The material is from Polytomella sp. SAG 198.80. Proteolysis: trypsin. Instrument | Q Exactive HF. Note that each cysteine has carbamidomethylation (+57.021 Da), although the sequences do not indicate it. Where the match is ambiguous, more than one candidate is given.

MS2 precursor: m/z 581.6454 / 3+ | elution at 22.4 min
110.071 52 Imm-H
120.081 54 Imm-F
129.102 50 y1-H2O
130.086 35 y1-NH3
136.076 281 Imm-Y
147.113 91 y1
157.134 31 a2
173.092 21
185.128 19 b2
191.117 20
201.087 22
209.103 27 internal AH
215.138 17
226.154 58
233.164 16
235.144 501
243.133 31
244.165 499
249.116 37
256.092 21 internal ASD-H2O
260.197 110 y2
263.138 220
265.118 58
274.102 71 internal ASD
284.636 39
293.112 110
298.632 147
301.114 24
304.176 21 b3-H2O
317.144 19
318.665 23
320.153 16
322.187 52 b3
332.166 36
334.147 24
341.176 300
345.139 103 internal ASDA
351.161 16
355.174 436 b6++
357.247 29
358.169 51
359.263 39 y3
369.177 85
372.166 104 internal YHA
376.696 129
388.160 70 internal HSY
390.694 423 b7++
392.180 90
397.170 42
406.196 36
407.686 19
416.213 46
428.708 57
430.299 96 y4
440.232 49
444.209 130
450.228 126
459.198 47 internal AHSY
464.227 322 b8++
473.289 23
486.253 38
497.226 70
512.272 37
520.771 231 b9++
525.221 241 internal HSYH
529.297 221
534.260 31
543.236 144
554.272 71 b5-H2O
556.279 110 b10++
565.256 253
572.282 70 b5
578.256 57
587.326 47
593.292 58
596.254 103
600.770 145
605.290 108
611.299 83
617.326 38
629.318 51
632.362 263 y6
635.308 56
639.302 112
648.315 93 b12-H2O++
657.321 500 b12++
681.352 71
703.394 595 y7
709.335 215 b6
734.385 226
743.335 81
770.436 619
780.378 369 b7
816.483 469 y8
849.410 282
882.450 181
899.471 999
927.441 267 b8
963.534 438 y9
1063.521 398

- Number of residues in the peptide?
  A total of 16 residues.

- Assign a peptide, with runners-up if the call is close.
  * LAHSYHAFLASDAVIK [99%]